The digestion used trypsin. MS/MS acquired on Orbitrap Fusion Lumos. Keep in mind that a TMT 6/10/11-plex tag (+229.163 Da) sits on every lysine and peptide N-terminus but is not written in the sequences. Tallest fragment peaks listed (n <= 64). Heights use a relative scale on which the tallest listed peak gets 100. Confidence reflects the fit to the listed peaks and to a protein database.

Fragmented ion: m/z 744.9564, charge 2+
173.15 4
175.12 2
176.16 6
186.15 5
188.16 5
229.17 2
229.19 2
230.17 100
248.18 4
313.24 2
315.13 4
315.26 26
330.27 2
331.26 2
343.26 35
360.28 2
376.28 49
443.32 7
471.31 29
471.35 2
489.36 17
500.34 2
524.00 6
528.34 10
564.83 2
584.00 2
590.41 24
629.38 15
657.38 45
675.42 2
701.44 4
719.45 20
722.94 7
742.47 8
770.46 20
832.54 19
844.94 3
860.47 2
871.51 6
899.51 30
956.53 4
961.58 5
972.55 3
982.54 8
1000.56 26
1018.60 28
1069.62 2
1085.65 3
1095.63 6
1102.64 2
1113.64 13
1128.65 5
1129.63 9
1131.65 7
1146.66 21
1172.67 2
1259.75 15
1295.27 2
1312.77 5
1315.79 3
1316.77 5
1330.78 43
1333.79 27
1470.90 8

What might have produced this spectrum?
LQGEIETLK, secure, 99%

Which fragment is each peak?
mz,ion
230.17,cleaved tag
315.13,internal-QGE
315.26,a1
343.26,b1
376.28,y1
443.32,a2
471.31,b2
471.35,y2-H2O
489.36,y2
500.34,a3
528.34,b3
564.83,y8-H2O^2
590.41,y3
629.38,a4
657.38,b4
701.44,y4-H2O
719.45,y4
742.47,a5
770.46,b5
832.54,y5
871.51,a6
899.51,b6
961.58,y6
972.55,a7
982.54,b7-H2O
1000.56,b7
1018.60,y7
1095.63,b8-H2O
1113.64,b8
1128.65,y8-H2O
1129.63,y8-NH3
1146.66,y8

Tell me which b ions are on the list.
b1, b2, b3, b4, b5, b6, b7 and b8.